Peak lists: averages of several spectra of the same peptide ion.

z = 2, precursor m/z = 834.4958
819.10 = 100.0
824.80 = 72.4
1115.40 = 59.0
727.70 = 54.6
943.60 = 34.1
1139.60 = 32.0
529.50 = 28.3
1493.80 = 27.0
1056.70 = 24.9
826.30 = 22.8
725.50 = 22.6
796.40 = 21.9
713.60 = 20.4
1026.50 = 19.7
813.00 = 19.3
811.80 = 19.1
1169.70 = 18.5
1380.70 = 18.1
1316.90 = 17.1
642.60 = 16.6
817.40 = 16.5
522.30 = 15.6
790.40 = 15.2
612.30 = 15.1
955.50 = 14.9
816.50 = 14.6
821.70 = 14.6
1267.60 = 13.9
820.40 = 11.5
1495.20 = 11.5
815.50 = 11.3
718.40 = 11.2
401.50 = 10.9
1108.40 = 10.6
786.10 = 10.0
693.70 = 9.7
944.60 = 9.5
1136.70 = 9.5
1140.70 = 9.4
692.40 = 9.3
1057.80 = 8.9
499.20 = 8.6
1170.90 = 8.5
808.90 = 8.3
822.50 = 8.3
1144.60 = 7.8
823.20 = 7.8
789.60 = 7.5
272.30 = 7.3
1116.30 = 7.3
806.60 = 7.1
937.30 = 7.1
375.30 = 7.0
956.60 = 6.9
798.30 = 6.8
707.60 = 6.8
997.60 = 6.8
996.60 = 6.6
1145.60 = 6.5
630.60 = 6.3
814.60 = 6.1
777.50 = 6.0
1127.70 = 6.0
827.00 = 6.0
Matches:
#1 TLHFLLTEALQLLR (0.99)
Modified residues: none
Fragment assignments: 401.50 [y3], 529.50 [y4], 642.60 [y5], 713.60 [y6], 943.60 [y8], 1056.70 [y9], 1169.70 [y10], 1316.90 [y11], 727.70 [y12^2], 499.20 [b4], 612.30 [b5], 725.50 [b6], 955.50 [b8], 1026.50 [b9], 1139.60 [b10], 1267.60 [b11], 1380.70 [b12], 1493.80 [b13], 707.60 [b6-H2O], 937.30 [b8-H2O], 944.60 [y8 13C], 956.60 [b8 13C], 1057.80 [y9 13C], 1140.70 [b10 13C]

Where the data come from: The biological source of the sample is Rattus norvegicus. Fragmented using CID. Low-resolution MS/MS; allow 0.5 m/z on fragment masses.